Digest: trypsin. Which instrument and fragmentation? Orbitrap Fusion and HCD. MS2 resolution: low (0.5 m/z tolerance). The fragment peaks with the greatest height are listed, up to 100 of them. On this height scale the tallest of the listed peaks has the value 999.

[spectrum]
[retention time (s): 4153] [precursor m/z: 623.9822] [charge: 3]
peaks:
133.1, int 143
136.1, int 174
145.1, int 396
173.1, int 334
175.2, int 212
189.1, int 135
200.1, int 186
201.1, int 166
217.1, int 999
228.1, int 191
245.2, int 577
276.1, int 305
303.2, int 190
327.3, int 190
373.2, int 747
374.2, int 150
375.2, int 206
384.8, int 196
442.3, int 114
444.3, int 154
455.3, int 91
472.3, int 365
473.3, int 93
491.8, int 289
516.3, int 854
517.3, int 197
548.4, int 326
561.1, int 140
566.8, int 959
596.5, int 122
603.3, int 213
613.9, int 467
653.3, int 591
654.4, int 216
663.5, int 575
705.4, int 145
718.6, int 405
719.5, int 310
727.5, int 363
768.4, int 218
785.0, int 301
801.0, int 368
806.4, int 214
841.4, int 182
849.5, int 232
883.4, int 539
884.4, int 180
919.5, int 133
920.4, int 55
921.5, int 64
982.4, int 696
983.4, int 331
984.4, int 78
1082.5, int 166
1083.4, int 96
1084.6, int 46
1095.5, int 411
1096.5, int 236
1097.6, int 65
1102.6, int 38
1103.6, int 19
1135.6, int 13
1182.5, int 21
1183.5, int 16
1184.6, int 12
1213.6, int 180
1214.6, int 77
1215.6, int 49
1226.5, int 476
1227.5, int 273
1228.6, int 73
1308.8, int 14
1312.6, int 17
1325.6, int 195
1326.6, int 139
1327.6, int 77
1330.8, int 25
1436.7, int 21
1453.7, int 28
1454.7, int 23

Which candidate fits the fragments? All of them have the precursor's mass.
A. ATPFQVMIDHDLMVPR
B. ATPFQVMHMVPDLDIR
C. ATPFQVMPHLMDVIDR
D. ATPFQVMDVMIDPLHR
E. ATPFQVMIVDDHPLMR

E, namely ATPFQVMIVDDHPLMR. b and y ions matched to peaks: 15 for A, 14 for B, 12 for C, 12 for D and 22 for E.

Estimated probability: 99%
Interpreted peaks: a2 at 145.1, b2 at 173.1, y1 at 175.2, y5++ at 327.3, y6++ at 384.8, y7++ at 442.3, y8++ at 491.8, y4 at 516.3, y9++ at 548.4, y14+++ at 566.8, y10++ at 613.9, y5 at 653.3, y5 isotope at 654.4, y11++ at 663.5, y12++ at 727.5, y6 at 768.4, y13++ at 801.0, y14++ at 849.5, y7 at 883.4, y7 isotope at 884.4, y8 at 982.4, y8 isotope at 983.4, y9 at 1095.5, y9 isotope at 1096.5, b10 at 1102.6, b10 isotope at 1103.6, y10 at 1226.5, y10 isotope at 1227.5, y11 at 1325.6, y11 isotope at 1326.6, y12-NH3 at 1436.7, y12 at 1453.7, y12 isotope at 1454.7